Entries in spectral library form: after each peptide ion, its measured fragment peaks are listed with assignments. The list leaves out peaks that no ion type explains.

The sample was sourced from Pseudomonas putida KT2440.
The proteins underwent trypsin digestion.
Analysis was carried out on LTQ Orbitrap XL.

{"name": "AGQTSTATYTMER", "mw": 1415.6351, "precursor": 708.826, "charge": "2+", "data": [[101.071, 71, "a2"], [129.066, 30, "b2"], [175.119, 22, "y1"], [186.087, 12, "int. GQ"], [257.124, 46, "b3"], [358.170, 24, "b4"], [427.194, 4, "b5-H2O"], [435.203, 4, "y3"], [536.247, 19, "y4"], [699.306, 25, "y5"], [800.358, 60, "y6"], [871.398, 67, "y7"], [972.442, 73, "y8"], [1059.475, 100, "y9"], [1160.520, 85, "y10"]]}
Estimated confidence: 99%